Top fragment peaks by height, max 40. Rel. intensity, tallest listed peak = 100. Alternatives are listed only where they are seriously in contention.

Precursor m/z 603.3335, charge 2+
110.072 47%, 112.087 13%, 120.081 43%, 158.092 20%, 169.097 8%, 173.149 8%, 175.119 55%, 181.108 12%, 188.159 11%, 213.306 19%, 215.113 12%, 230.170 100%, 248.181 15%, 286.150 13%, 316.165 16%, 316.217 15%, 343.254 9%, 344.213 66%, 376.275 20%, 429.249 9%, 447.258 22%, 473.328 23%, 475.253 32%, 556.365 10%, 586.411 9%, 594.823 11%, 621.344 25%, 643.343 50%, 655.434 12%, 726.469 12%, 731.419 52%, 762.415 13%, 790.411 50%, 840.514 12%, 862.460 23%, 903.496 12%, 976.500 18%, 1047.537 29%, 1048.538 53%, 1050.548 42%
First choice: (tmt)-NMPAFLAGR - 0.99
Chemical formula: C51[13C]4H89N14[15N]O13S
Monoisotopic mass: 1204.6590 Da
Precursor error: -5.4 ppm
Share of listed intensity explained: 62%
Order not shown by the fragments: P3-A4, A7-G8
Identified fragments:
  112.09 immonium R-NH3
  120.08 immonium F
  158.09 y(1)-NH3
  169.10 int. PA
  175.12 y(1)
  215.11 y(2)-NH3
  230.17 cleaved tag
  286.15 y(3)-NH3
  316.17 int. PAF
  316.22 a(1)
  344.21 b(1)
  429.25 int. PAFL
  447.26 a(2)
  475.25 b(2)
  594.82 parent-NH3(2+)
  643.34 b(4)
  731.42 y(7)
  762.42 a(5)
  790.41 b(5)
  862.46 y(8)
  903.50 b(6)

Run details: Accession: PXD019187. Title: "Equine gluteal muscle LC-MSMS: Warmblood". The sample originates from Equus caballus. Sample details: strain: Warmblood; material: gluteus medius muscle; mixed groups: myofibrillar myopathy and control horses in one TMT10 set; extract: RIPA buffer protein extract, tryptic peptides. The proteins underwent trypsin digestion. Tandem mass spectra were obtained on Q Exactive HF.